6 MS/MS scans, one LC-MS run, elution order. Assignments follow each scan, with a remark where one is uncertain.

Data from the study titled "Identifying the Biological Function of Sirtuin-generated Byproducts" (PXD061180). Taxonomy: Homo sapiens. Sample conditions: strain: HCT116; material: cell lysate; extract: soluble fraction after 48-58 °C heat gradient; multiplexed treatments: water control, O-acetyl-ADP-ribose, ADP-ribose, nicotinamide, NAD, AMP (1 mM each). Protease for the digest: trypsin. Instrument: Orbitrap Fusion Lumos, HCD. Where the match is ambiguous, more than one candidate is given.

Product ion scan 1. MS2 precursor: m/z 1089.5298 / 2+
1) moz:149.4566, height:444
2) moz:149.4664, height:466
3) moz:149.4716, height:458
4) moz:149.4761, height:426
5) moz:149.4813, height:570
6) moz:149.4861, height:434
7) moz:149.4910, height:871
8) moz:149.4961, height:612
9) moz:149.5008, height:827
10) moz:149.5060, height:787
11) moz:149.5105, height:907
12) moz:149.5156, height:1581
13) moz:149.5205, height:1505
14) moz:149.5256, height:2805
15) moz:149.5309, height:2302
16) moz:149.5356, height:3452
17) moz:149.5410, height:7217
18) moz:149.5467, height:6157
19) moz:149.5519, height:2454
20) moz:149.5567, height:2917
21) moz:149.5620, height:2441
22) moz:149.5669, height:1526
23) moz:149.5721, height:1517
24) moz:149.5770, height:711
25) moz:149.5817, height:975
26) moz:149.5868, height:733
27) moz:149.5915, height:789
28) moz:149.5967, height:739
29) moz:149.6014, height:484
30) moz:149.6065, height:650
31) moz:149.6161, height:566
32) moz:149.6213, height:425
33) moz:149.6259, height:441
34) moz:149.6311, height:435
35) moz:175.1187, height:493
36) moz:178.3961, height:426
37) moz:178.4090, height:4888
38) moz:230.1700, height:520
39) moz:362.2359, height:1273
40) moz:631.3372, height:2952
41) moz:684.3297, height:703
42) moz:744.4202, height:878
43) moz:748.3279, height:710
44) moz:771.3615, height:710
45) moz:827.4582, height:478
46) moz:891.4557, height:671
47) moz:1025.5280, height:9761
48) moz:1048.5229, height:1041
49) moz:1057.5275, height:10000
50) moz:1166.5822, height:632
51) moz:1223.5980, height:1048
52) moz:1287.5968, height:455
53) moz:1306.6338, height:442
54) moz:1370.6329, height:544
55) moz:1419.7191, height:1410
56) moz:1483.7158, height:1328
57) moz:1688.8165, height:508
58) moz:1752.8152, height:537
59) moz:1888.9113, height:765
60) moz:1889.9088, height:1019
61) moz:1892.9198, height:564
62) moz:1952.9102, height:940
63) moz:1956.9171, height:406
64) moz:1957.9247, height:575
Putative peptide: [+304.2071]-GPGDLM[+15.9949]GPQGLSPEEM[+15.9949]AR
Reliability: 0.90
Modified residues: a TMTpro tag on the N-terminus, oxidation on M6 and oxidation on M16
Chemical formula: C84[13C]7H149N23[15N]2O32S2
Calculated monoisotopic mass: 2177.0417 Da
Precursor mass error: +1.5 ppm
Share of listed intensity explained: 24%
From protein: B-cell CLL/lymphoma 9-like protein (BCL9L, Q86UU0)
Observed mass: 2177.045 Da
Peak assignments: 175.1187 (y1), 362.2359 (b1), 631.3372 (b4), 684.3297 (y6-CH4SO), 744.4202 (b5), 748.3279 (y6), 771.3615 (y7-CH4SO), 827.4582 (b6-CH4SO), 891.4557 (b6), 1057.5275 (prec-CH4SO²⁺), 1166.5822 (y11-CH4SO), 1223.5980 (y12-CH4SO), 1287.5968 (y12), 1370.6329 (y13-CH4SO), 1483.7158 (y14-CH4SO), 1752.8152 (y17-CH4SO)

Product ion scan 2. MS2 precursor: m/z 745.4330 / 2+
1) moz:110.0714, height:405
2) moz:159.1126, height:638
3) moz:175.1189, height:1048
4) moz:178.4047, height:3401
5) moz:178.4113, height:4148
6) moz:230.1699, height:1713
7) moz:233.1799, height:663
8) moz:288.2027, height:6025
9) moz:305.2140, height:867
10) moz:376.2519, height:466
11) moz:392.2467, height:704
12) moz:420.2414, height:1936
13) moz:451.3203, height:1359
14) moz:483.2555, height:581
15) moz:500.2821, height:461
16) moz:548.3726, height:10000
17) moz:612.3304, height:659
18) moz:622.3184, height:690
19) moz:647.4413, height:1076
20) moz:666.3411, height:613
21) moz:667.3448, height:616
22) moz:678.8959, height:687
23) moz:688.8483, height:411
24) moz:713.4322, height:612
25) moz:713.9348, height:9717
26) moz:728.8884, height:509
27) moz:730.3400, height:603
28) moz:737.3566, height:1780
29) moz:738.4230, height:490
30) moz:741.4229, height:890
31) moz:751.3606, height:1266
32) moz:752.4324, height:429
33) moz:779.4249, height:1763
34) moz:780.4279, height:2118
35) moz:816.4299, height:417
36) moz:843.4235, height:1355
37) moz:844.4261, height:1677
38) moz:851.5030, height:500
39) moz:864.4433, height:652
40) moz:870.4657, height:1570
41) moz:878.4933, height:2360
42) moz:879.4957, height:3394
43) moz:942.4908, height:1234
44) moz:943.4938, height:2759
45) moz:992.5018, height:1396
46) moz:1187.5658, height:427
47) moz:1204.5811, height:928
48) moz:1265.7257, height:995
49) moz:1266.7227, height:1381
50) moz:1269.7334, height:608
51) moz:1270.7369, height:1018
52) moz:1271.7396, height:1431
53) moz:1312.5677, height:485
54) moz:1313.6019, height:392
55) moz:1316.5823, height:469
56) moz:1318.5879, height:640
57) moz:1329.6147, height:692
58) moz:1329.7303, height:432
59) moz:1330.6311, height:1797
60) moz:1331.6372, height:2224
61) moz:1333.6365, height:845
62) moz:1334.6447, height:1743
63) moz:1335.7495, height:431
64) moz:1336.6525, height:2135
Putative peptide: [+304.2071]-DM[+15.9949]YLVPK[+304.2071]
Reliability: 0.99
Modified residues: a TMTpro tag on the N-terminus, oxidation on M2 and a TMTpro tag on K7
Chemical formula: C56[13C]14H114N10[15N]4O18S
Calculated monoisotopic mass: 1488.8507 Da
Precursor mass error: +0.5 ppm
Share of listed intensity explained: 26%
From protein: DNA-directed RNA polymerase III subunit RPC3 (POLR3C, Q9BUI4)
Observed mass: 1488.851 Da
Peak assignments: 305.2140 (cleaved tag), 392.2467 (a1), 420.2414 (b1), 451.3203 (y1), 548.3726 (y2), 647.4413 (y3), 666.3411 (b3-CH4SO), 713.4322 (prec-CH4SO²⁺), 730.3400 (b3), 779.4249 (b4-CH4SO), 843.4235 (b4), 878.4933 (b5-CH4SO), 942.4908 (b5)

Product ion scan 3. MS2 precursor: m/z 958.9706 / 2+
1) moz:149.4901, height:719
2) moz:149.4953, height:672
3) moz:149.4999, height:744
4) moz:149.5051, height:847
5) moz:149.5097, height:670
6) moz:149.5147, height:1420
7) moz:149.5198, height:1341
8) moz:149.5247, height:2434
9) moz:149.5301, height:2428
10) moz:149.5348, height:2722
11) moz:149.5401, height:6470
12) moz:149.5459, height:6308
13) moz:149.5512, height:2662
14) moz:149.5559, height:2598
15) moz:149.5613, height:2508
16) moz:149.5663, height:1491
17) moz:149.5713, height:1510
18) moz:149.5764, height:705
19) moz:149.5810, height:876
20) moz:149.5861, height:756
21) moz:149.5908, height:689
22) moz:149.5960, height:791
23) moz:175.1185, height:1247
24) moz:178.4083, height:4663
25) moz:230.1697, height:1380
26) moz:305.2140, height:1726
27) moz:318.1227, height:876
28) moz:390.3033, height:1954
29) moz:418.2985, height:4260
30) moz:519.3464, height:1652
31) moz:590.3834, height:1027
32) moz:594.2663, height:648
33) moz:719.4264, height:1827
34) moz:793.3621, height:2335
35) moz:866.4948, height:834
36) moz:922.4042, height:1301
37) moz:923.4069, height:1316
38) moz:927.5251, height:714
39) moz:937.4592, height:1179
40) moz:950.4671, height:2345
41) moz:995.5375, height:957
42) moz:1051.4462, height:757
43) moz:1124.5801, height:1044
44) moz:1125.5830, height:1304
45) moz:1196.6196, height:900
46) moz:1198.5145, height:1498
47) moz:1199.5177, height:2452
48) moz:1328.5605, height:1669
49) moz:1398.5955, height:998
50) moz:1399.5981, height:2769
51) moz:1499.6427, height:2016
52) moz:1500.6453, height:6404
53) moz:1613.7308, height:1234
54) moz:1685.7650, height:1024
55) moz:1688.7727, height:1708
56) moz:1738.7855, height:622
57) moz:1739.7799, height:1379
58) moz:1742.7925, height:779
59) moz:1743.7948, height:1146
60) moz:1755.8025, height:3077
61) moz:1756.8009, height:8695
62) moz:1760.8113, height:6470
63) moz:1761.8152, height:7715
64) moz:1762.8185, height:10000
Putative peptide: [+304.2071]-LTAEFEEAQTSAC[+57.0215]R
Reliability: 0.99
Modified residues: a TMTpro tag on the N-terminus and carbamidomethylation on C13
Chemical formula: C74[13C]7H130N20[15N]2O29S
Calculated monoisotopic mass: 1915.9270 Da
Precursor mass error: -0.2 ppm
Share of listed intensity explained: 21%
From protein: Ribosome-binding protein 1 (RRBP1, Q9P2E9)
Observed mass: 1915.927 Da
Peak assignments: 175.1185 (y1), 305.2140 (cleaved tag), 318.1227 (y2-NH3), 390.3033 (a1), 418.2985 (b1), 519.3464 (b2), 590.3834 (b3), 594.2663 (y5), 719.4264 (b4), 793.3621 (y7), 866.4948 (b5), 922.4042 (y8), 923.4069 (y8 13C), 995.5375 (b6), 1051.4462 (y9), 1124.5801 (b7), 1125.5830 (b7 13C), 1198.5145 (y10), 1398.5955 (y12), 1499.6427 (y13)

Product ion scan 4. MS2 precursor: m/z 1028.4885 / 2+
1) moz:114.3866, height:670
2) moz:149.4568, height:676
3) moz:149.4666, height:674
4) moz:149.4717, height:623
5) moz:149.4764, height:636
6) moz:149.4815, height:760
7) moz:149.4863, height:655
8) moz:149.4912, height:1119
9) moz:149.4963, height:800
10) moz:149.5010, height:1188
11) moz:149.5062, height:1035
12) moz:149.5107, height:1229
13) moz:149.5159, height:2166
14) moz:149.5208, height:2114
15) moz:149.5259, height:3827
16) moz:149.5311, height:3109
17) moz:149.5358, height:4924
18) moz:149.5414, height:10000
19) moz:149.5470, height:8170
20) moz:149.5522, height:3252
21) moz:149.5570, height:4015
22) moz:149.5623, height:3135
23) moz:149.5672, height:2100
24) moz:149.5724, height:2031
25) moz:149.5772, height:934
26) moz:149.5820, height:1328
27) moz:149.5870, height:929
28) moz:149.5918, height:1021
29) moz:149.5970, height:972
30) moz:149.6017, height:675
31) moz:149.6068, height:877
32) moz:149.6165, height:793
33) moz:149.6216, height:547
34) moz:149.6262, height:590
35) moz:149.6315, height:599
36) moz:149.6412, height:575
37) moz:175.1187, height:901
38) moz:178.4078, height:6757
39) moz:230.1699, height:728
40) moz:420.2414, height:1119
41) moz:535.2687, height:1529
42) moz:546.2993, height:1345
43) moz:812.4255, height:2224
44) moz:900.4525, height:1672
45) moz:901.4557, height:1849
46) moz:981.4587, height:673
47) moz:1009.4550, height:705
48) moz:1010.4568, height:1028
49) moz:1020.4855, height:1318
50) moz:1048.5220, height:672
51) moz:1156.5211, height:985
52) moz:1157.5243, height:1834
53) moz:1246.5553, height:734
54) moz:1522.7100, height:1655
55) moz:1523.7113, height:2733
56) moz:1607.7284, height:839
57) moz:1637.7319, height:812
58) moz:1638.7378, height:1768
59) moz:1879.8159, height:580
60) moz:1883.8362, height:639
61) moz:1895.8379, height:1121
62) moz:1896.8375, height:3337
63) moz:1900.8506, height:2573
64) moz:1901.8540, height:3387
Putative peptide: [+304.2071]-DDSSGGWFPQEGGGISR
Reliability: 0.90
Modified residues: a TMTpro tag on the N-terminus
Chemical formula: C82[13C]7H131N23[15N]2O31
Calculated monoisotopic mass: 2054.9618 Da
Precursor mass error: +0.3 ppm
Share of listed intensity explained: 9%
From protein: Sprouty-related, EVH1 domain-containing protein 2 (SPRED2, Q7Z698)
Observed mass: 2054.962 Da
Peak assignments: 175.1187 (y1), 420.2414 (b1), 535.2687 (b2), 546.2993 (y6), 900.4525 (y9), 901.4557 (y9 13C), 981.4587 (a7), 1009.4550 (b7), 1156.5211 (b8)

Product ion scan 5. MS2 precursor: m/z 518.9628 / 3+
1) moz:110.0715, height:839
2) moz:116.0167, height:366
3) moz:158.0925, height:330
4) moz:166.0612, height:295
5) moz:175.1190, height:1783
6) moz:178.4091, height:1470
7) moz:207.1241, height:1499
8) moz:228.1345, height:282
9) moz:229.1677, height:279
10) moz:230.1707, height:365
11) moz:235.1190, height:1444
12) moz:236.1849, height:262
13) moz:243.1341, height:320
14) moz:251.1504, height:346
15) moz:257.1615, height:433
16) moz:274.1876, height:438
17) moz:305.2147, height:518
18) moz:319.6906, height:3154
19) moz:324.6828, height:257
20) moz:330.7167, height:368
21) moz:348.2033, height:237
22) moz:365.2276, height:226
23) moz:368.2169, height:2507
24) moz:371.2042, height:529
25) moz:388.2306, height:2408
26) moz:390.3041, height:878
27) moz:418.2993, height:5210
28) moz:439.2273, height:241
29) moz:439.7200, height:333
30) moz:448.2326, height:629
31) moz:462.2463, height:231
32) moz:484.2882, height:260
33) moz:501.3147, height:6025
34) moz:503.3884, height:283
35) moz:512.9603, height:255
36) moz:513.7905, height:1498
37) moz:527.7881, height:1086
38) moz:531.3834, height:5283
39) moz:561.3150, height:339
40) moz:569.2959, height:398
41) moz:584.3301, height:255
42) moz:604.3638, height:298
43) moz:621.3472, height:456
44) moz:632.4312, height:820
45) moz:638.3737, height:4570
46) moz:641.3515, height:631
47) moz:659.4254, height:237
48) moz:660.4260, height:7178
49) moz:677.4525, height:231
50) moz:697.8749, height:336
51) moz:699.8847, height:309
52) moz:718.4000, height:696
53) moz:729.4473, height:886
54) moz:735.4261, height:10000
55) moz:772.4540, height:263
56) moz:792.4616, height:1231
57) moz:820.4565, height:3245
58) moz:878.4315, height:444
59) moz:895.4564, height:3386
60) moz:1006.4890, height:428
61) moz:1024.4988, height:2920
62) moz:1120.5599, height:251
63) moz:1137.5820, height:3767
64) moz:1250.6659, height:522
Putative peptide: [+304.2071]-LLEC[+57.0215]PHLNVR
Reliability: 0.99
Modified residues: a TMTpro tag on the N-terminus and carbamidomethylation on C4
Chemical formula: C62[13C]7H116N18[15N]2O18S
Calculated monoisotopic mass: 1553.8673 Da
Precursor mass error: -0.5 ppm
Share of listed intensity explained: 90%
From protein: Importin-4 (IPO4, Q8TEX9)
Observed mass: 1553.867 Da
Peak assignments: 110.0715 (H immonium), 158.0925 (y1-NH3), 175.1190 (y1), 207.1241 (int. PH-CO), 228.1345 (int. LN), 235.1190 (int. PH), 243.1341 (int. LE), 251.1504 (int. HL), 257.1615 (y2-NH3), 274.1876 (y2), 305.2147 (cleaved tag), 319.6906 (y5²⁺), 348.2033 (int. PHL), 368.2169 (y6²⁺), 371.2042 (y3-NH3), 388.2306 (y3), 390.3041 (a1), 418.2993 (b1), 439.7200 (y7-NH3²⁺), 448.2326 (y7²⁺), 462.2463 (int. PHLN), 484.2882 (y4-NH3), 501.3147 (y4), 503.3884 (a2), 512.9603 (prec-H2O³⁺), 527.7881 (b6²⁺), 531.3834 (b2), 561.3150 (int. PHLNV), 569.2959 (y9²⁺), 584.3301 (b7²⁺), 621.3472 (y5-NH3), 632.4312 (a3), 638.3737 (y5), 641.3515 (b8²⁺), 660.4260 (b3), 718.4000 (y6-NH3), 735.4261 (y6), 792.4616 (a4), 820.4565 (b4), 878.4315 (y7-NH3), 895.4564 (y7), 1006.4890 (y8-H2O), 1024.4988 (y8), 1120.5599 (y9-NH3), 1137.5820 (y9)

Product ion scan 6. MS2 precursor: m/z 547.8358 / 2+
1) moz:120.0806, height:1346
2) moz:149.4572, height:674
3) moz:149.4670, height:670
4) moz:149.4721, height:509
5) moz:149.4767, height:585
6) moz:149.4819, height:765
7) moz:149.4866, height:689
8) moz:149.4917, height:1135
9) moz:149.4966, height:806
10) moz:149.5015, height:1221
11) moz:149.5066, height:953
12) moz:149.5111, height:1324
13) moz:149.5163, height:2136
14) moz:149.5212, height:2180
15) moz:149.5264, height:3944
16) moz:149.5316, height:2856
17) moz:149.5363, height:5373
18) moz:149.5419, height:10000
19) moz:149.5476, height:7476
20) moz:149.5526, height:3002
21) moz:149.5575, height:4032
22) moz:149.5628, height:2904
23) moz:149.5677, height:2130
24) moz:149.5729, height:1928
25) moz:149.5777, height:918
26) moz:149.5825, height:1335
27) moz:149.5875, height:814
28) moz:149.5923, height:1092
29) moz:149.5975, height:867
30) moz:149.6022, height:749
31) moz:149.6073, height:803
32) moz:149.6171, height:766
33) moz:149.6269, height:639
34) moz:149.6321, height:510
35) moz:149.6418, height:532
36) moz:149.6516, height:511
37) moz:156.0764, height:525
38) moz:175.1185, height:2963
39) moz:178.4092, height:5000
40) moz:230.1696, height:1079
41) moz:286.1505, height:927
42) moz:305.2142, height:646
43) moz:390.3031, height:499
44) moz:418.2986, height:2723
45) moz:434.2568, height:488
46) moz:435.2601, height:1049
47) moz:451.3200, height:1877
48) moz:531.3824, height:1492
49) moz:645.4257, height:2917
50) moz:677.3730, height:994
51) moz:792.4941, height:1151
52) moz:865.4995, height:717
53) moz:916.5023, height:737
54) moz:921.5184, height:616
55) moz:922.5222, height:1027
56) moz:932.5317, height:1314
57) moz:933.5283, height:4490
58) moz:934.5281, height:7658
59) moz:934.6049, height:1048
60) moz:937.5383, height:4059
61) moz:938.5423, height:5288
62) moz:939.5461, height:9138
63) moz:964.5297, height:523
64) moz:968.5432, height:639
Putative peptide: [+304.2071]-ILNGAFR
Reliability: 0.80
Observed mass: 1093.657 Da
Peak assignments: 120.0806 (F immonium), 175.1185 (y1), 305.2142 (cleaved tag), 390.3031 (a1), 418.2986 (b1), 531.3824 (b2), 645.4257 (b3), 677.3730 (y6)